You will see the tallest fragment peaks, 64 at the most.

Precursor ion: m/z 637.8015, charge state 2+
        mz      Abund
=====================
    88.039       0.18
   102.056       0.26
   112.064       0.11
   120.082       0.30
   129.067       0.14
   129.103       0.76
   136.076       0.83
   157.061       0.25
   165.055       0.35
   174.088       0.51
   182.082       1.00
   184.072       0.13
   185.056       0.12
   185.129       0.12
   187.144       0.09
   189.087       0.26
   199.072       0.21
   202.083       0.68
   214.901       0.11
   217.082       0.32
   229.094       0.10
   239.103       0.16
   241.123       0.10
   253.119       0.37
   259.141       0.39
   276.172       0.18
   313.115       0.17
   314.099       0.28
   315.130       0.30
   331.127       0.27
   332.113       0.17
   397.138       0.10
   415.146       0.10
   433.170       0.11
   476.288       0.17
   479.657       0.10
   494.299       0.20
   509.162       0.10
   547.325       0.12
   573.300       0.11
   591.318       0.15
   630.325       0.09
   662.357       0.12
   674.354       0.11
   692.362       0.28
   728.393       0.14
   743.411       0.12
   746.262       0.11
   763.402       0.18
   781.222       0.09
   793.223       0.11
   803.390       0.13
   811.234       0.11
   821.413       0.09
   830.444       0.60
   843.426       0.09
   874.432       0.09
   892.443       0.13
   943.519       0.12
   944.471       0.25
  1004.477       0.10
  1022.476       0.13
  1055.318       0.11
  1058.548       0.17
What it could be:
* NSETDSFKLAY [very high]
Molecular formula: C56H83N13O21
Precursor error: +4.5 ppm
Cleavages seen: 7 of 10
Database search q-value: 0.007
Protein: Synergin gamma (SYNRG, Q9UMZ2)
Protein positions: 1274-1284
Measured neutral mass: 1273.588 Da
Order not fixed by the main ion series: N1-S2, S6-F7, K8-L9
Fragment ions: 182.08 is y1 | 136.08 is immonium Y | 202.08 is b2 | 174.09 is a2 | 253.12 is y2 | 217.08 is int. SE | 120.08 is immonium F | 314.10 is b3-NH3 | 331.13 is b3 | 189.09 is int. SE-CO | 102.06 is immonium E | 944.47 is y8 | 199.07 is int. SE-H2O | 494.30 is y4 | 88.04 is immonium D | 276.17 is int. FK | 313.12 is b3-H2O | 476.29 is y4-H2O | 728.39 is y6 | 1022.48 is b9 | 184.07 is b2-H2O | 185.06 is b2-NH3 | 185.13 is int. LA | 415.15 is b4-NH3 | 1004.48 is b9-H2O | 843.43 is y7

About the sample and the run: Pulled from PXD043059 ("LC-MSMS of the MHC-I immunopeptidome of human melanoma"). Material from Homo sapiens was analysed. These are peptides measured without any protease digest. Spectra were acquired on orbitrap.